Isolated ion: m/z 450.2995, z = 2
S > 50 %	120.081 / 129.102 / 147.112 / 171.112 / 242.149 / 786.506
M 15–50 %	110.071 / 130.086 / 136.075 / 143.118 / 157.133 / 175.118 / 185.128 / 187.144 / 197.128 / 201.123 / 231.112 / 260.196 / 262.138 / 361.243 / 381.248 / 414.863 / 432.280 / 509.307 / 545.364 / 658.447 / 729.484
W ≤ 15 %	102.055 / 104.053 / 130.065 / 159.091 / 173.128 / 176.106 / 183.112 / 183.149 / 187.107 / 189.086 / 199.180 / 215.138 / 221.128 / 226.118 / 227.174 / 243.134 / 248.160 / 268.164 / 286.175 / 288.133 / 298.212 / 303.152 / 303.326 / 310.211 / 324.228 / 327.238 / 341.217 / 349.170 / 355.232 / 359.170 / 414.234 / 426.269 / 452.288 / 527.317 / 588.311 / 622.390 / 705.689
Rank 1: LGALLATIK
Est. probability: 0.75
Competing matches: LGALLATLK (0.25)
Leucine and isoleucine cannot be told apart here.
Annotation (best match): y1-H2O+ = 129.102, y1-NH3+ = 130.086, a2+ = 143.118, y1+ = 147.112, AL-CO internal = 157.133, b2+ = 171.112, AL internal = 185.128, TI-CO internal = 187.144, TI-H2O internal = 197.128, LL-CO internal = 199.180, TI internal = 215.138, LL internal = 227.174, b3+ = 242.149, y2+ = 260.196, LAT-H2O internal = 268.164, LAT internal = 286.175, ALL internal = 298.212, a4+ = 327.238, b4+ = 355.232, y3+ = 361.243, y4+ = 432.280, y5+ = 545.364, b7-H2O+ = 622.390, y6+ = 658.447, y7+ = 729.484, y8+ = 786.506

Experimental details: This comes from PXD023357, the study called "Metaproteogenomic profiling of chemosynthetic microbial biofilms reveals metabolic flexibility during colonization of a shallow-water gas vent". The sample: organism: microbial mat metagenome (Epsilon- and Gammaproteobacteria); material: filamentous microbial biofilm; setting: shallow-water marine gas vent, about 3 m depth; extract: total protein, Laemmli buffer and urea, in-gel trypsin digest; method: label-free nanoLC-MS/MS, C18, Q Exactive HF, data-dependent acquisition. Protease used: trypsin.